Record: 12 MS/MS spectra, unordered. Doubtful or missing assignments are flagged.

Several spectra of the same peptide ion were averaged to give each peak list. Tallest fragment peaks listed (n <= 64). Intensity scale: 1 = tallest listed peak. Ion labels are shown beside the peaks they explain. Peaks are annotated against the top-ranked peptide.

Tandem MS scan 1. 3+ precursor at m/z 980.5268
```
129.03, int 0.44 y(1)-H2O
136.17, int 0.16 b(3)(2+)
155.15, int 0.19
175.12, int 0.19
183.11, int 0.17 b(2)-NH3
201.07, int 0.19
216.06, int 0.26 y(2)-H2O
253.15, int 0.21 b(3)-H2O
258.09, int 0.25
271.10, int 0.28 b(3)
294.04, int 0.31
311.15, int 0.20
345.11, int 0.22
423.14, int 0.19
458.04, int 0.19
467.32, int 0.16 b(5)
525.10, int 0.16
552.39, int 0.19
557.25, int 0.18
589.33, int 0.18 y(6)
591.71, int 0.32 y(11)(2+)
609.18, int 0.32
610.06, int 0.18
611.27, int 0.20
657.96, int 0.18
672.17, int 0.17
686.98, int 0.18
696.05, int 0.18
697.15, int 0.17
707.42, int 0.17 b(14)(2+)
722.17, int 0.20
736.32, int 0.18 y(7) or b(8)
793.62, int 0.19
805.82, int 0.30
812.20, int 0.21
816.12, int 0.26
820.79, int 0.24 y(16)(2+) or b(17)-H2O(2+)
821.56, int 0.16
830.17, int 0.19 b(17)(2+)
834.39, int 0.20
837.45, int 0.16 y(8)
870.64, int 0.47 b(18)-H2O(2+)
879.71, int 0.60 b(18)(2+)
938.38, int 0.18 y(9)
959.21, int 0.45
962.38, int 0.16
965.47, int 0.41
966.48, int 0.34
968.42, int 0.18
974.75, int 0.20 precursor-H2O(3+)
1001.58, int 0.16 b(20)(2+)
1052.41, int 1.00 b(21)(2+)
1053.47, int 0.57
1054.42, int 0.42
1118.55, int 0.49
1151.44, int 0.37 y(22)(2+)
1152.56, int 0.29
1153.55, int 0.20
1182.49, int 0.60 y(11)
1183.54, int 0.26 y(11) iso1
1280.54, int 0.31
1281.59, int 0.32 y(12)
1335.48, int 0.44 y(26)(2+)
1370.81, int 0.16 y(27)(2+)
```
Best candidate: KAAPVTAPRPDVPLGSTVPFTTM(ox)QGAVSK - probable

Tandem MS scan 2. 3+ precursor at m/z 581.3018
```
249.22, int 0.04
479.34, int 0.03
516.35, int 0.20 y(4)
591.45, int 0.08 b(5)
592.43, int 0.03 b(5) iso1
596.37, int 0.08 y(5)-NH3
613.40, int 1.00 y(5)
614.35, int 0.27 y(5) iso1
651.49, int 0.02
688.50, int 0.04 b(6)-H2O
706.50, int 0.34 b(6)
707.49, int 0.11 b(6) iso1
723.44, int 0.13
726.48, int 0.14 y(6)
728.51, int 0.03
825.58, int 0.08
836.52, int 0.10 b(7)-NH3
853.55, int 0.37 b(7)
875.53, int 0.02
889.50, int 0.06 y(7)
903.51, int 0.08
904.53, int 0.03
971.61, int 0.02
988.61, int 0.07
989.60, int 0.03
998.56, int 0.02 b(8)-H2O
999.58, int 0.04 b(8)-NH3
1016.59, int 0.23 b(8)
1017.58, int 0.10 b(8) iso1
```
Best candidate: HLINLDFYIPPDER - probable

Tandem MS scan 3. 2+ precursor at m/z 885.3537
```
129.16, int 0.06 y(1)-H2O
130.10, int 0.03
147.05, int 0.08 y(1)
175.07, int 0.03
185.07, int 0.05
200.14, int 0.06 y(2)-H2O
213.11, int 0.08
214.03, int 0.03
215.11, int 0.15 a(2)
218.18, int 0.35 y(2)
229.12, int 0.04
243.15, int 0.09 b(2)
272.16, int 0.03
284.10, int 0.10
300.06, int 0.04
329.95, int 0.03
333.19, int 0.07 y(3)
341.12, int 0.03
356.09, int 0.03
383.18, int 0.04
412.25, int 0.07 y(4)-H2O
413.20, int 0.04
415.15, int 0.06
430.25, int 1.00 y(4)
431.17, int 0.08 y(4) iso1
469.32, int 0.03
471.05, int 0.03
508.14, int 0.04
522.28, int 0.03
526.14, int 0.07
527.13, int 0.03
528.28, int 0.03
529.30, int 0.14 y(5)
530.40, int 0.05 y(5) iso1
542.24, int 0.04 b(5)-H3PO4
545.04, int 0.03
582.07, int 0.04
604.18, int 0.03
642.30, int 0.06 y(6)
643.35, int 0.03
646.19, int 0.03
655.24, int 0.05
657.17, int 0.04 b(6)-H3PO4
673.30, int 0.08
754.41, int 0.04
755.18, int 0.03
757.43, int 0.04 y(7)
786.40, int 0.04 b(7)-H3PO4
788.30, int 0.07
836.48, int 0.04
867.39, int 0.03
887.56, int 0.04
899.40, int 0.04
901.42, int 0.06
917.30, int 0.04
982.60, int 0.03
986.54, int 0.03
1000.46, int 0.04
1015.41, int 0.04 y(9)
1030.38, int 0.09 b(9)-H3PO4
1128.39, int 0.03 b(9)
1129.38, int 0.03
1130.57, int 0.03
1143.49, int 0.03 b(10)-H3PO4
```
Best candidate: IEDS(ph)DDEEDLVPDAK - secure

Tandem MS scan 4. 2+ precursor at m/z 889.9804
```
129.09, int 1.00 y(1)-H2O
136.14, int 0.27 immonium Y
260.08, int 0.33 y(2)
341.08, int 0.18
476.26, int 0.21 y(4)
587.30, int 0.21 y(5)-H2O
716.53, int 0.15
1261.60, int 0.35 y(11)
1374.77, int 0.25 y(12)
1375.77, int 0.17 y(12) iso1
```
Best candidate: KYIIEQNLATESELK - probable

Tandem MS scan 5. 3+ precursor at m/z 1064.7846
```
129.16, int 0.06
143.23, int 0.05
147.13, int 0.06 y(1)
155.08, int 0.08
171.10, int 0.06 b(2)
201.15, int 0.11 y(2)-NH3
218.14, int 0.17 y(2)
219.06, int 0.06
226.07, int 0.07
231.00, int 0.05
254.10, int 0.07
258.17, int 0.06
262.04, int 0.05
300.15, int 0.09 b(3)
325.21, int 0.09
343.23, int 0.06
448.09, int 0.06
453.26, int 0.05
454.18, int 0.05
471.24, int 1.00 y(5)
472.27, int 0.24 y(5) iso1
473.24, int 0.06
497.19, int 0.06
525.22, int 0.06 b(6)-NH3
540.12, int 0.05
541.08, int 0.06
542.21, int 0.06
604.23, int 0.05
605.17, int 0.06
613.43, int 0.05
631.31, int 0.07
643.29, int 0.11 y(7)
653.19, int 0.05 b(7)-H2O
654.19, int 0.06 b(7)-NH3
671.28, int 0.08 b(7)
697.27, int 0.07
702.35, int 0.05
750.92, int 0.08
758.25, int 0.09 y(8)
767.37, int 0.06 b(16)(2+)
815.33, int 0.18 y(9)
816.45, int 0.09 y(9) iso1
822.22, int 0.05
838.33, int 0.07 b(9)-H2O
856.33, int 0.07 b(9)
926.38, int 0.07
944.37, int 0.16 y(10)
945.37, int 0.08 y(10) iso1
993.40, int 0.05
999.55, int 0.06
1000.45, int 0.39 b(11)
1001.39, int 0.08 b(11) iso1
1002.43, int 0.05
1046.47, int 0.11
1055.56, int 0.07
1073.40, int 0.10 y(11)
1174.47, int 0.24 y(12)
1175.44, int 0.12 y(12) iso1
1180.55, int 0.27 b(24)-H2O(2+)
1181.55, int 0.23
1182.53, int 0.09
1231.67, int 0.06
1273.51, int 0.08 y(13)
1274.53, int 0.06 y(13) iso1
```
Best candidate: GLENGAEGQSGGDVN(deam)M(ox)ADAEVTEEGDGDPGVAK - favoured; alternatively GLEN(deam)GAEGQSGGDVNM(ox)ADAEVTEEGDGDPGVAK - outside chance; alternatively GLENGAEGQ(deam)SGGDVNM(ox)ADAEVTEEGDGDPGVAK - outside chance

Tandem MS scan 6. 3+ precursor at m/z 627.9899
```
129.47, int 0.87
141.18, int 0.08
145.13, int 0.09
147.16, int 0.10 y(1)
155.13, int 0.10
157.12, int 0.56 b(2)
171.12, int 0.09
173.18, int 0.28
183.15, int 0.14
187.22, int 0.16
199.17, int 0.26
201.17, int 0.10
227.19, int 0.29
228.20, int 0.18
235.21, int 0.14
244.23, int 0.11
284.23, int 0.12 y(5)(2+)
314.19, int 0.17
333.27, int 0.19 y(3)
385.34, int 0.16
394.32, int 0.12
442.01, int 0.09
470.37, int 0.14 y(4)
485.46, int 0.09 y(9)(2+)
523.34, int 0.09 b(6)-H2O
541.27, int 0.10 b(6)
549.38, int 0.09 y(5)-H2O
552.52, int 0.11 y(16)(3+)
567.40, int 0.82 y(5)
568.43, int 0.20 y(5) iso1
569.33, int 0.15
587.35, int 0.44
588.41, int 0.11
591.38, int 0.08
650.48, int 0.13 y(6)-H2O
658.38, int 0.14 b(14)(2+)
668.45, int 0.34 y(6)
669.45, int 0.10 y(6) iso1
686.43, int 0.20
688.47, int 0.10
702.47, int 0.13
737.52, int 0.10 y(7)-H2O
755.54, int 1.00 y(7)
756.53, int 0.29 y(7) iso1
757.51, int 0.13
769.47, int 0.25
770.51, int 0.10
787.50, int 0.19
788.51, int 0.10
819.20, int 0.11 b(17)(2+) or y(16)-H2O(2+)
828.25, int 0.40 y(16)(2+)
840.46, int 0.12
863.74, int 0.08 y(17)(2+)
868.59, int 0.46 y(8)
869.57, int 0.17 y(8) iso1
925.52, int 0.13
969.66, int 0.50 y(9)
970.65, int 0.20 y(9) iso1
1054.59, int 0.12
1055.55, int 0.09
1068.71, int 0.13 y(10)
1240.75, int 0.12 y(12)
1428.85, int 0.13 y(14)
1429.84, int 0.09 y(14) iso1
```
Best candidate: GVAPESTGDVTLSTPHSVK - secure

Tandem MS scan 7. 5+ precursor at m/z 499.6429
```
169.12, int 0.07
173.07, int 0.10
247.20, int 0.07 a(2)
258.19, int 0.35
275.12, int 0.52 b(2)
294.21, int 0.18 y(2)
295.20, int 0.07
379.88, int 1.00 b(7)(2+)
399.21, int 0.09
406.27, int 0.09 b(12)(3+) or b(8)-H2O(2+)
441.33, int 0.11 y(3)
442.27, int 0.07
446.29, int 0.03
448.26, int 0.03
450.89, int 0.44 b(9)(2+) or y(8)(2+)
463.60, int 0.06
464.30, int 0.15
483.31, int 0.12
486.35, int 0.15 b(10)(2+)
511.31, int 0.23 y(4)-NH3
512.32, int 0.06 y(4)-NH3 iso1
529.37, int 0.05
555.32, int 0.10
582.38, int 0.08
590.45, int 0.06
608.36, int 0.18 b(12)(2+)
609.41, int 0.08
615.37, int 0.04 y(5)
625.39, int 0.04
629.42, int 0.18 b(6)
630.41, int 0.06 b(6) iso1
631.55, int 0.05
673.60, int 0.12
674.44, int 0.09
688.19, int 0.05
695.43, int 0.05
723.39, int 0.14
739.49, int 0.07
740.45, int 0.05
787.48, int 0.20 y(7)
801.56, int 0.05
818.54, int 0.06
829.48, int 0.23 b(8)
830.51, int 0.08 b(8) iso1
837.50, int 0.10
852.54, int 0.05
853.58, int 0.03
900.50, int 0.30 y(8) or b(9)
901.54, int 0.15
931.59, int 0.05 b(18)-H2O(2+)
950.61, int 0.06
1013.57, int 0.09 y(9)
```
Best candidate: HHPGSIEAAAIMEHILDGSSFM(ox)K - secure

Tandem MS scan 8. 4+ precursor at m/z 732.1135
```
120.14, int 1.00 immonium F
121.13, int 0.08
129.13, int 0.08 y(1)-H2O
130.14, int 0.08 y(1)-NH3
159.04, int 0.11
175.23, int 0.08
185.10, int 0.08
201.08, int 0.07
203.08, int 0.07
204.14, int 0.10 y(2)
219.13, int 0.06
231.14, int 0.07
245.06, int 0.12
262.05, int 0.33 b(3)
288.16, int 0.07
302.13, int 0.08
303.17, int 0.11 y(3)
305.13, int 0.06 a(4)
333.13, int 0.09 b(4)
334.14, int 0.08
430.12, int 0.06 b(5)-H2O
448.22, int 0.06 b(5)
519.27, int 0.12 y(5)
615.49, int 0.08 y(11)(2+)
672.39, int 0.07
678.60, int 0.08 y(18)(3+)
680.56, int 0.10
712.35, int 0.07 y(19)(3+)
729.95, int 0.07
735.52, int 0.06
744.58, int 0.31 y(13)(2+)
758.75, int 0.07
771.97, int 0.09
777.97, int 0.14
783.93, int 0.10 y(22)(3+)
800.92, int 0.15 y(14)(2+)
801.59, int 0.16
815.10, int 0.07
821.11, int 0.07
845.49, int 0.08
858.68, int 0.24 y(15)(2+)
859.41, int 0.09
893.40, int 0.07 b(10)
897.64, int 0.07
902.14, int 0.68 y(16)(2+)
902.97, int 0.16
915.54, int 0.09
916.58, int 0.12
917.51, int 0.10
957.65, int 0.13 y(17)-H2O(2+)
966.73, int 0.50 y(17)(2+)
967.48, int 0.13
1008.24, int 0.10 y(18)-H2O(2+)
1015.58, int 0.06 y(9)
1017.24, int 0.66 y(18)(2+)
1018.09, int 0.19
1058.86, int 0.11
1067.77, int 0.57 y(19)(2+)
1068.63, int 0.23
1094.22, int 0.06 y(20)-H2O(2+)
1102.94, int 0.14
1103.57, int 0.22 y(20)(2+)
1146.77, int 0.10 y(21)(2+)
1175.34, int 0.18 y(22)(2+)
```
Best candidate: GGFADEGSATTESDIEETLKRLVSEVGK - secure

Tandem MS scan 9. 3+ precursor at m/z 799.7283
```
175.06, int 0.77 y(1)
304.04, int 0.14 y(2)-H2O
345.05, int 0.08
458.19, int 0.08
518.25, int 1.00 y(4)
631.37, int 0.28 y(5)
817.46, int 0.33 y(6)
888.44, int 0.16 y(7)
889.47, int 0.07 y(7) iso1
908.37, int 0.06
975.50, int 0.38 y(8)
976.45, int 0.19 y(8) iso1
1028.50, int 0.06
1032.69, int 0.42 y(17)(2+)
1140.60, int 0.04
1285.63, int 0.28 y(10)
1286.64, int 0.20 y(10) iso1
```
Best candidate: FWASYVDDKFYSAWIPVFR - probable

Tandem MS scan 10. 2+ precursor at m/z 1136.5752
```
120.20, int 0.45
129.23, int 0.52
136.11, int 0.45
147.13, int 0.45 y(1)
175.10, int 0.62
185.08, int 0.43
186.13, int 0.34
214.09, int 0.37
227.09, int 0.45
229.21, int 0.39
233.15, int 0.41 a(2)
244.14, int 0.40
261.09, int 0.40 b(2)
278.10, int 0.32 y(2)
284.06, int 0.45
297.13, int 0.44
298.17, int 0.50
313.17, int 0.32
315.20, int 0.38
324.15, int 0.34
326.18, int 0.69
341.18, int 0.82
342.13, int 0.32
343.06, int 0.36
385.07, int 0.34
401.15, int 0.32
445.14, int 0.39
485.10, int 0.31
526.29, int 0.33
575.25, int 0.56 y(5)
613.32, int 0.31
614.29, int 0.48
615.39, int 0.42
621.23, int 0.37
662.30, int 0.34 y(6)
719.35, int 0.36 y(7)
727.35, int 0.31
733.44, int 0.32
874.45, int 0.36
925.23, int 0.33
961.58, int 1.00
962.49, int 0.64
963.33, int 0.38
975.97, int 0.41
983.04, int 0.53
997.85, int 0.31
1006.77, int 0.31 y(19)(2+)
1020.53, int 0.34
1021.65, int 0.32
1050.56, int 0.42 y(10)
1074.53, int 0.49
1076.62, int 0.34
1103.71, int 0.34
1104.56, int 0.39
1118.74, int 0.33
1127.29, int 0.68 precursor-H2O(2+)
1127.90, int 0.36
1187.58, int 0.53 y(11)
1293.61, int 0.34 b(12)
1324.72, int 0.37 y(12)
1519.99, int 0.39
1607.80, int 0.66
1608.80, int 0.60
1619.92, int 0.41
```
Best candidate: FLTTVAESVHHALFGSPEAMK - secure

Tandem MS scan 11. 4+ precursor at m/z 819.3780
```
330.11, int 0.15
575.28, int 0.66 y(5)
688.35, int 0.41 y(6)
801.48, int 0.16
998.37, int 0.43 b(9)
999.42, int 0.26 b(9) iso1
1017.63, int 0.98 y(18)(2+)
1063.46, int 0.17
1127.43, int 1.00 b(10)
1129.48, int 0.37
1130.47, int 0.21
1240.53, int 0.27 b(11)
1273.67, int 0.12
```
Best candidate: HGLAM(ox)EIDDEISTDDNDKEALQ(deam)EIVNNTK - outside chance; alternatively HGLAM(ox)EIDDEISTDDN(deam)DKEALQEIVNNTK - outside chance

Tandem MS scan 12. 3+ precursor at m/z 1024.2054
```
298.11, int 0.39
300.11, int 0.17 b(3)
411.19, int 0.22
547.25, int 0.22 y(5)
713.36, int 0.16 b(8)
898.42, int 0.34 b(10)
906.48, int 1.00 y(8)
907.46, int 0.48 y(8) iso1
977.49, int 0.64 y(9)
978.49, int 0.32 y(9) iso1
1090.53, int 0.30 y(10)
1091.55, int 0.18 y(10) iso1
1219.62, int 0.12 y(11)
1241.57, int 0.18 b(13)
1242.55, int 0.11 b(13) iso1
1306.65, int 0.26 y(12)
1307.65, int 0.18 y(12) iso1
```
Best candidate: GELAATAVNAPM(ox)VPAEILSELAPYVSLAEK - probable

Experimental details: The specimen is from Zea mays. The spectra were recorded with HCD fragmentation. MS2 resolution: low (0.5 m/z tolerance).